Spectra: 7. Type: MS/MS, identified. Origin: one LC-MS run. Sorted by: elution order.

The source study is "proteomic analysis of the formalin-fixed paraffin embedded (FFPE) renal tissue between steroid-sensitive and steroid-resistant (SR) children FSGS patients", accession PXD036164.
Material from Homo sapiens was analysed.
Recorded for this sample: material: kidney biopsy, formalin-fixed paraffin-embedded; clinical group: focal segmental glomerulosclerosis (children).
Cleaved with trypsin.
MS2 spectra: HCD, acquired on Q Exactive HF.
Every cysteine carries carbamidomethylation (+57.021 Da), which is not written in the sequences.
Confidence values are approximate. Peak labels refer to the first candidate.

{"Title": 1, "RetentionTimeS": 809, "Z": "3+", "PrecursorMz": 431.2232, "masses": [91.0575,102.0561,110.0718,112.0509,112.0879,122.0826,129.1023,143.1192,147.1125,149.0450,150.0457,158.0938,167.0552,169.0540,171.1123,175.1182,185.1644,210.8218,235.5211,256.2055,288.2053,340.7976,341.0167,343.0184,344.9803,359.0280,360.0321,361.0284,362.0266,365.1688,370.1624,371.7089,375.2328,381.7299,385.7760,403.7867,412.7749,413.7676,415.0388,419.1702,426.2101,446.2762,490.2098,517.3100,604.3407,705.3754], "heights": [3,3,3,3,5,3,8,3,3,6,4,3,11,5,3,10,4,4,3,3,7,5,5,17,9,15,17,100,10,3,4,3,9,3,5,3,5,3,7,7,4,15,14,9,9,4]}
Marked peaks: 175.1182: y1; 375.2328: y3; 446.2762: y4; 517.3100: y5; 604.3407: y6; 705.3754: y7; 419.1702: b3; 490.2098: b4; 158.0938: y1-NH3; 426.2101: b4-CH4SO; 112.0879: immonium R-NH3
Match: RM[+15.9949]DAPTSAAVTR [secure]

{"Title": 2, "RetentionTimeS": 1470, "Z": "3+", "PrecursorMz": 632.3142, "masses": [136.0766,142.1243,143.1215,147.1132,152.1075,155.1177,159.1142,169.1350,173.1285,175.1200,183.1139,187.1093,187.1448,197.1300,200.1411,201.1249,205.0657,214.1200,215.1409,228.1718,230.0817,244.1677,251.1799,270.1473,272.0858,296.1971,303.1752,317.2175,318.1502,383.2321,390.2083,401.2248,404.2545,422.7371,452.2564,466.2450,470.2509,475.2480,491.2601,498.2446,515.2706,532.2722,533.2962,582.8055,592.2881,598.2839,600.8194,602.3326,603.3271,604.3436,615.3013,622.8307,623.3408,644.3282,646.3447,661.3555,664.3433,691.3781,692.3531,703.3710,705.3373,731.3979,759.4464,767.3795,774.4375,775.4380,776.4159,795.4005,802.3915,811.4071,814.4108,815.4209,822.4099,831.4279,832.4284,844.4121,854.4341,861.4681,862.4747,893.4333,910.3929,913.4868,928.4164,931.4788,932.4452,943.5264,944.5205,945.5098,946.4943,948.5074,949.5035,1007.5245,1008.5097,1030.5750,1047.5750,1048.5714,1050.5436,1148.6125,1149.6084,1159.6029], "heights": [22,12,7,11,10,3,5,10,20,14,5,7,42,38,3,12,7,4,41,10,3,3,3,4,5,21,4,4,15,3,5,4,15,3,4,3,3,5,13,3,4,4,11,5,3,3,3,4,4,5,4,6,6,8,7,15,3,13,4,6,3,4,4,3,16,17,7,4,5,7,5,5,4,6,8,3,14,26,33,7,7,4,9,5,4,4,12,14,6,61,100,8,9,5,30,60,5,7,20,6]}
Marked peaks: 175.1200: y1; 303.1752: y3; 390.2083: y4; 491.2601: y5; 604.3436: y6; 691.3781: y7; 854.4341: y8; 598.2839: b5; 949.5035: y9-H2O; 1050.5436: y10-H2O; 910.3929: b8-H2O; 136.0766: immonium Y
Match: NAFHQNDTIYSLTSAGR [secure]
Likely interfering peptide: LTVSSLQESGLK, charge 2, m/z 631.36; its peaks: 147.1132: y1; 215.1409: b2; 317.2175: y3; 404.2545: y4; 533.2962: y5; 661.3555: y6; 774.4375: y7; 861.4681: y8; 948.5074: y9; 1047.5750: y10

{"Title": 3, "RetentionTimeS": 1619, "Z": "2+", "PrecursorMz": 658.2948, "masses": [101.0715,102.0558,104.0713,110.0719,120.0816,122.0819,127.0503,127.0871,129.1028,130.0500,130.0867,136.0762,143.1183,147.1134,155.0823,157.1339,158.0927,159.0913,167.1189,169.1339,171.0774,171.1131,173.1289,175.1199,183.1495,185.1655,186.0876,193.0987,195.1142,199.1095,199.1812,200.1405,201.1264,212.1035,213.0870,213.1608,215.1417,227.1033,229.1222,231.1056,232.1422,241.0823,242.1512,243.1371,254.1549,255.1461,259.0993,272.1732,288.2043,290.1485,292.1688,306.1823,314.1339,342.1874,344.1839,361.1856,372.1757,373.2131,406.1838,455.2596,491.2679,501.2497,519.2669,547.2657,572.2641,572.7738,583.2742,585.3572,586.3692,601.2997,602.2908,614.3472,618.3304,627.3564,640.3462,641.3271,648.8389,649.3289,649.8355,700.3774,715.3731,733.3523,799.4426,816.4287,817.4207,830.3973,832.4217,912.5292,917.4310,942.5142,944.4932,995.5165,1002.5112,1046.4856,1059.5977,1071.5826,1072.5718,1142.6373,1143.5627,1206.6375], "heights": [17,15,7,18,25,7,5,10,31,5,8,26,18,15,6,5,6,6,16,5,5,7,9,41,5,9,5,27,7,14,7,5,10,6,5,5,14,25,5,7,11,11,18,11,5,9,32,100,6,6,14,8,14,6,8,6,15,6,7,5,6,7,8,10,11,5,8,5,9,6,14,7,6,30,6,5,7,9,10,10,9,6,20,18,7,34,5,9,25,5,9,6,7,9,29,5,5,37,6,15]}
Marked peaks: 175.1199: y1; 232.1422: y2; 361.1856: y3; 547.2657: y4; 733.3523: y5; 830.3973: y6; 917.4310: y7; 1046.4856: y8; 572.2641: y9++; 158.0927: y1-NH3; 102.0558: immonium E; 159.0913: immonium W
Match: GDPESPWWEGR [probable]

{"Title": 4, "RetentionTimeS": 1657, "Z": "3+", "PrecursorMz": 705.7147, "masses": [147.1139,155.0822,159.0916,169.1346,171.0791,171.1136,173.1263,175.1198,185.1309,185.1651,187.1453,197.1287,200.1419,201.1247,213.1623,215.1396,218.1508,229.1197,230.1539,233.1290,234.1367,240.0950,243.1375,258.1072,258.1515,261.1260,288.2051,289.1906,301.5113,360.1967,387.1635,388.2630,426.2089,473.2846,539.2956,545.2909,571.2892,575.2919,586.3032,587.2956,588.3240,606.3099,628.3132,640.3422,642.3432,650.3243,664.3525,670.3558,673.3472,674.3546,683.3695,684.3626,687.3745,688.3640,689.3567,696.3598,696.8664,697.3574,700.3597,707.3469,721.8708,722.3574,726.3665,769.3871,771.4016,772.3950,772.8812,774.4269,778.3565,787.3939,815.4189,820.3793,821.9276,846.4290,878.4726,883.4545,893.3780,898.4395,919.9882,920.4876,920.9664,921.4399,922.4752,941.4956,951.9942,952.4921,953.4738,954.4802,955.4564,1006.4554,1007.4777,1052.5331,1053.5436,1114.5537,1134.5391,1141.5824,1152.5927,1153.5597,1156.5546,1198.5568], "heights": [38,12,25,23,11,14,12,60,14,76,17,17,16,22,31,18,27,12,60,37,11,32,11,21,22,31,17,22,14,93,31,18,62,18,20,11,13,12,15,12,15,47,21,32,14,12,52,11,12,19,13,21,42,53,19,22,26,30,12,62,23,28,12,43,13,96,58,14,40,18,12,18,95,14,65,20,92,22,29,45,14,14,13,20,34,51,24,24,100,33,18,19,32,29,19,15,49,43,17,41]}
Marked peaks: 147.1139: y1; 218.1508: y2; 289.1906: y3; 388.2630: y4; 588.3240: y6; 774.4269: y8; 1114.5537: y11; 664.3525: y13++; 721.8708: y14++; 772.3950: y15++; 821.9276: y16++; 878.4726: y17++; 951.9942: y18++; 213.1623: b2; 360.1967: b3; 473.2846: b4; 200.1419: y2-H2O; 201.1247: y2-NH3; 919.9882: y18-CH4SO++; 185.1651: a2; 920.4876: y18-CH4SO++ M+1; 952.4921: y18++ M+1
Match: VIM[+15.9949]IVTDGRPQDSVAEVAAK [secure]

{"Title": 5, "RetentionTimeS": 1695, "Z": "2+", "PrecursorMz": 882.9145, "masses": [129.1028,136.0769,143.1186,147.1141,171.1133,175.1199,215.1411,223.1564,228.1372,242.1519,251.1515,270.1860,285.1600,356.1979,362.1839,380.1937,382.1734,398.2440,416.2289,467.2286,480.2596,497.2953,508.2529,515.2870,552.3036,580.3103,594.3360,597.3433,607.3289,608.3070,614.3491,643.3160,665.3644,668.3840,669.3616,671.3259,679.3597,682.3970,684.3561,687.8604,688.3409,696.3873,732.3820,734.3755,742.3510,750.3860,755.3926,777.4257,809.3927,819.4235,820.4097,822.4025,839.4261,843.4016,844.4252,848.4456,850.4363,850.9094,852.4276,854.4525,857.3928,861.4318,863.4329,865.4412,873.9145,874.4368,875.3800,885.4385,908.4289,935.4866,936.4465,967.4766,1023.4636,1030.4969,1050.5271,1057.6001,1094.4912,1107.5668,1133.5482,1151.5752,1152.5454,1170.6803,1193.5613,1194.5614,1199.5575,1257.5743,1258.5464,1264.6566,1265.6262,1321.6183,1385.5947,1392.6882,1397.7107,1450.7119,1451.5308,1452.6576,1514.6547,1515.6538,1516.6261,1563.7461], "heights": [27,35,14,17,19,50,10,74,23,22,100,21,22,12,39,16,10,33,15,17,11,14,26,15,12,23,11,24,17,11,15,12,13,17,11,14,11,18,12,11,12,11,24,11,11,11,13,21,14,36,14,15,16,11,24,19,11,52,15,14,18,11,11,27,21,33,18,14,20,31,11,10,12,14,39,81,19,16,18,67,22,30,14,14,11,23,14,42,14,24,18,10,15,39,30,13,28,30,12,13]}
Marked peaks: 175.1199: y1; 607.3289: y5; 908.4289: y7; 1023.4636: y8; 1094.4912: y9; 1385.5947: y12; 1514.6547: y13; 251.1515: b2; 380.1937: b3; 508.2529: b5; 671.3259: b6; 742.3510: b7; 857.3928: b8; 1257.5743: b11; 1030.4969: y9-CH4SO; 1193.5613: y10-CH4SO; 1321.6183: y12-CH4SO; 1563.7461: y14-CH4SO; 362.1839: b3-H2O; 223.1564: a2; 480.2596: a5; 850.9094: precursor-CH4SO++; 873.9145: precursor-H2O++; 136.0769: immonium Y; 1194.5614: y10-CH4SO M+1; 1515.6538: y13 M+1
Match: HLEGAYADWDVVM[+15.9949]SR [secure]

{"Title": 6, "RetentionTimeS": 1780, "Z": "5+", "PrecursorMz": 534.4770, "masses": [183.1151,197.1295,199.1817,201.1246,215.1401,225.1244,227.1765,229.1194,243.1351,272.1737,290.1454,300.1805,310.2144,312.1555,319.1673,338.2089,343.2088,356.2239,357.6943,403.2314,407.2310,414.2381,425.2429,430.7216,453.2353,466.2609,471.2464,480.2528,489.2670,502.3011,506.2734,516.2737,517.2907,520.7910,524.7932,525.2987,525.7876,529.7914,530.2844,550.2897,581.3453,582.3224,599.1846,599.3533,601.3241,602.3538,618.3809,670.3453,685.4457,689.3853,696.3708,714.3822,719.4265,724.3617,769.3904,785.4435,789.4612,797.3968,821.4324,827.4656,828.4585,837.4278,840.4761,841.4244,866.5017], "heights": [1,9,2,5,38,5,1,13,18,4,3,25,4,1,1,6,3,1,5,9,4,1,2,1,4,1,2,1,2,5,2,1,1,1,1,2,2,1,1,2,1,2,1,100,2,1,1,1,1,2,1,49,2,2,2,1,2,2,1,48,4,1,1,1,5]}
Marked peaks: 272.1737: y2; 343.2088: y3; 506.2734: y4; 797.3968: y7; 430.7216: b8++; 480.2528: b9++; 529.7914: b10++; 471.2464: b9-H2O++; 520.7910: b10-H2O++
Match: LGISNHTHVVVYDGEHLGSFYAPR [probable]

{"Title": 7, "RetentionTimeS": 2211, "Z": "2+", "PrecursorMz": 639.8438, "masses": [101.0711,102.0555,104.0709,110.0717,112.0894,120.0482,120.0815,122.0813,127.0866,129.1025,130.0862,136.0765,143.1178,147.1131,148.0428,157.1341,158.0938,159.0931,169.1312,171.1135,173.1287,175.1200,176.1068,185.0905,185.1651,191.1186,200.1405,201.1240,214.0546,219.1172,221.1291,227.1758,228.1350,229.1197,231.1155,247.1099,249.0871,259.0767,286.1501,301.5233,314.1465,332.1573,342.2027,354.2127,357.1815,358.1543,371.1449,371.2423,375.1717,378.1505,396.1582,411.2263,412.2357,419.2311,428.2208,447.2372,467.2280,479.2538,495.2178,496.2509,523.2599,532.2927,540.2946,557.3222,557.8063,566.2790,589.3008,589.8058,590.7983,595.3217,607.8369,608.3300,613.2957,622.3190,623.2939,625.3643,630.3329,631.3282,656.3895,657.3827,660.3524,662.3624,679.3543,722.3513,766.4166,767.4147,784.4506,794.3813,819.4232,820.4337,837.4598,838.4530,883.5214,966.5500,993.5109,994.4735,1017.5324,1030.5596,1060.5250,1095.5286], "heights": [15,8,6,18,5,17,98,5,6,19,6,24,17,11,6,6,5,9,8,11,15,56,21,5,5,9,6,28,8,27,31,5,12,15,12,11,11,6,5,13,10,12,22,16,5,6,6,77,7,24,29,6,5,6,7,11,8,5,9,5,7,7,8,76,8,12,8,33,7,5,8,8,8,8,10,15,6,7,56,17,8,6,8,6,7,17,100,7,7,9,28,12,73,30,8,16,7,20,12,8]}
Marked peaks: 175.1200: y1; 371.2423: y3; 557.3222: y4; 656.3895: y5; 784.4506: y6; 883.5214: y7; 1030.5596: y8; 396.1582: b3; 623.2939: b5; 722.3513: b6; 158.0938: y1-NH3; 354.2127: y3-NH3; 540.2946: y4-NH3; 767.4147: y6-NH3; 231.1155: b2-H2O; 378.1505: b3-H2O; 221.1291: a2; 607.8369: precursor-CH4SO++; 631.3282: precursor-NH3++; 200.1405: int(VQ-CO); 219.1172: int(M[+15.9949]V-CO); 228.1350: int(VQ); 247.1099: int(M[+15.9949]V); 375.1717: int(M[+15.9949]VQ); 101.0711: immonium Q; 120.0815: immonium F; 159.0931: immonium W
Match: FTM[+15.9949]VQVWPVR [secure]
Likely interfering peptide: DIQAAGGIVTAEDLNNYR, charge 3, m/z 640.66; its peaks: 229.1197: b2; 357.1815: b3; 613.2957: b7; 679.3543: y5; 794.3813: y6